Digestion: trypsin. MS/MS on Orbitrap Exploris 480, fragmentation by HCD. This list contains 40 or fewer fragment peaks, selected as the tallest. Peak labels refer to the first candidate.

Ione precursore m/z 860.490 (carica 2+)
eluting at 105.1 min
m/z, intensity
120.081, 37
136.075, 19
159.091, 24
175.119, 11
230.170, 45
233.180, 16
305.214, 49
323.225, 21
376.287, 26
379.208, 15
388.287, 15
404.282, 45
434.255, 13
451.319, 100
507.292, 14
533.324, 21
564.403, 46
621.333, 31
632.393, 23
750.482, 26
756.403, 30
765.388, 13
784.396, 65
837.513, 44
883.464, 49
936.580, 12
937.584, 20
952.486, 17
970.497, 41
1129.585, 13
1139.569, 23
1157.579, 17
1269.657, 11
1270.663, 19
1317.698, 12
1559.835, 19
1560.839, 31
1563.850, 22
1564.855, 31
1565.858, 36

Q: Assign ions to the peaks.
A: 136.075 = imm. Y; 159.091 = imm. W; 305.214 = cleaved tag; 376.287 = a1; 404.282 = b1; 451.319 = y1; 507.292 = b2; 564.403 = y2; 621.333 = b3; 750.482 = y3; 756.403 = a4; 784.396 = b4; 837.513 = y4; 883.464 = b5; 936.580 = y5; 952.486 = b6-H2O; 970.497 = b6; 1269.657 = b8

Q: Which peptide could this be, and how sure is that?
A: [+304.2071]-VCNYVSWIK[+304.2071] (prob. 99%)

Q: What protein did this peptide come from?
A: Serine protease 1 (PRSS1, P00760, Bos taurus), residues 232 to 240.

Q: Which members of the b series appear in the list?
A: b1, b2, b3, b4, b5, b6 and b8.